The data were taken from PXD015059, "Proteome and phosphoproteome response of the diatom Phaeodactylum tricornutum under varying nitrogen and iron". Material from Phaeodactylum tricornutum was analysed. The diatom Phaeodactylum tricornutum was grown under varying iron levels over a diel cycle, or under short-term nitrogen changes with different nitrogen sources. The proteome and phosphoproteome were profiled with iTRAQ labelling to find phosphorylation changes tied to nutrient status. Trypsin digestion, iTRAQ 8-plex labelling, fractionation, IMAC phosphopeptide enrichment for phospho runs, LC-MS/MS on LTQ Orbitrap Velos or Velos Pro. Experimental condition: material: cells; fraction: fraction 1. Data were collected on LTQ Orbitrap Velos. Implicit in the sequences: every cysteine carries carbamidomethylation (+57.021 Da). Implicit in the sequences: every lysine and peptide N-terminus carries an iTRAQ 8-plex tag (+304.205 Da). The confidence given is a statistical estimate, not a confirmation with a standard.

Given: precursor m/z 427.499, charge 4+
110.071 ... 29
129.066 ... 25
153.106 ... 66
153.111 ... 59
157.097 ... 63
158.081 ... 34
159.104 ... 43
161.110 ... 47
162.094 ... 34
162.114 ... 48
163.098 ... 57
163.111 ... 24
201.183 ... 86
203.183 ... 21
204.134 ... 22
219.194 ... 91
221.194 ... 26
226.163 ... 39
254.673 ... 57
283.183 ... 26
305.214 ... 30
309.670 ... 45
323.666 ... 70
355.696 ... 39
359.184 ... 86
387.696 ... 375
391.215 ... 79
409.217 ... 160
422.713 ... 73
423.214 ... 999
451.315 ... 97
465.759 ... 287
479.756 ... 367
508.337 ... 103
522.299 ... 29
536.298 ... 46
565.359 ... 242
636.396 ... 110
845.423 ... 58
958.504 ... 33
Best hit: M(+15.99)GHAGAIIAGGK, probability 99%
PTMs: oxidation on M1
Elemental formula: C60[13C]14H127N21[15N]2O20S
Calculated mass: 1705.9759 Da
Matched intensity: 66%
Bond coverage: 9 of 11
Stretches of unproven order: M1-H3
Peak identities: 423.214 [b6^2]; 387.696 [b5^2]; 479.756 [b7^2]; 565.359 [y3]; 636.396 [y4]; 508.337 [y2]; 451.315 [y1]; 359.184 [b4^2]; 323.666 [b3^2]; 845.423 [b6]; 254.673 [y2^2]; 536.298 [b8^2]; 226.163 [y1^2]; 958.504 [b7]; 305.214 [whole tag]; 110.071 [immonium H]; 283.183 [y3^2]; 129.066 [internal AG]